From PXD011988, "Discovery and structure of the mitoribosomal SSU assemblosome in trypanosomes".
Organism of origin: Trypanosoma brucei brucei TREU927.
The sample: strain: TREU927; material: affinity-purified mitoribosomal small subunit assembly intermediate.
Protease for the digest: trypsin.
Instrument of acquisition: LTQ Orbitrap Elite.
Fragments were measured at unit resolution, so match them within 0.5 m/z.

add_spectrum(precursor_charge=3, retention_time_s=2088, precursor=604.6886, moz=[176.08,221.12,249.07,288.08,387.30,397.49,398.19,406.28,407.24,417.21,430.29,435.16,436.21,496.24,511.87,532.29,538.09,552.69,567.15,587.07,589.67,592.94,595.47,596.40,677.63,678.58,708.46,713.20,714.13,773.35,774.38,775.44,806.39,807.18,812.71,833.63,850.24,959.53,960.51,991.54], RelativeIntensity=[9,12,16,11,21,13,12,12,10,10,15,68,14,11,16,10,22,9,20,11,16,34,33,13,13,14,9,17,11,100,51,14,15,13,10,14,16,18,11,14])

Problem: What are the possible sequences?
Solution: LSSVAHILPALNHAIQK - 99%

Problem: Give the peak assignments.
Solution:
ion	m/z
b3	288.08
b4	387.30
a5	430.29
y9^2+	496.24
b6	595.47
b13^2+	677.63
b7	708.46
b14^2+	713.20
y15^2+ or y7-17	806.39
b16^2+	833.63
y16^2+	850.24
y9	991.54

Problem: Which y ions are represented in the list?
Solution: y9 and y16.

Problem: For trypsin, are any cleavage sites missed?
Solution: Missed sites: 0.